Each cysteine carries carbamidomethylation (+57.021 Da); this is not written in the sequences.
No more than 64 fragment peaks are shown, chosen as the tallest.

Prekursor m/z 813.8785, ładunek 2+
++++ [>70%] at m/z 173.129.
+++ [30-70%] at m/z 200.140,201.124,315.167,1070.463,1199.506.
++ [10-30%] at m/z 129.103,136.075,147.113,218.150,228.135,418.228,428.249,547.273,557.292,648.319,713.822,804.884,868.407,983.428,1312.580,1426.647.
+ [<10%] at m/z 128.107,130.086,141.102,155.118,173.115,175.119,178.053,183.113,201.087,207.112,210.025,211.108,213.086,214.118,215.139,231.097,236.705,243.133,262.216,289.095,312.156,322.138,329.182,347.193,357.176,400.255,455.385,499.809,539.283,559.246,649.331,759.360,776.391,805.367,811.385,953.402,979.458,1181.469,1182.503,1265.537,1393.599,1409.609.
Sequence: TVNLESDGYTEAEAK
Confidence: very strong, 99%
Mods: none; Precursor mass error: +0.2 ppm; Intensity explained: 88%; Cleavages seen: 13 of 14; Protein: Endoplasmin homolog (grp94, Q9NKX1); Residues: 29-43; Precursor neutral mass: 1625.742 Da
Interpreted peaks: y1-H2O at 129.103 | y1-NH3 at 130.086 | immonium Y at 136.075 | y1 at 147.113 | a2 at 173.129 | b2-H2O at 183.113 | y2-H2O at 200.140 | internal EA at 201.087 | b2 at 201.124 | internal TE-H2O at 213.086 | internal VN at 214.118 | internal LE-CO at 215.139 | y2 at 218.150 | internal NL at 228.135 | internal TE at 231.097 | internal LE at 243.133 | b3 at 315.167 | internal GYT at 322.138 | y3-H2O at 329.182 | y3 at 347.193 | internal NLE at 357.176 | a4 at 400.255 | y4 at 418.228 | b4 at 428.249 | b5-H2O at 539.283 | y5 at 547.273 | b5 at 557.292 | y6 at 648.319 | y13(2+) at 713.822 | b7 at 759.360 | prec-NH3(2+) at 805.367 | y7 at 811.385 | y8 at 868.407 | y9 at 983.428 | y10 at 1070.463 | y11 at 1199.506 | y12 at 1312.580 | b13 at 1409.609 | y13 at 1426.647

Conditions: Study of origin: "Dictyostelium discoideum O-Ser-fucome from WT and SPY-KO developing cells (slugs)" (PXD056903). Sample source (organism): Dictyostelium discoideum. Recorded for this sample: strain: AX3; genotype: wild type; treatment: immunoprecipitation with anti-O-Ser-fucose antibody; extract: anti-FOS immunoprecipitate. The enzyme used for digestion was trypsin. Which instrument and fragmentation? Q Exactive Plus and HCD.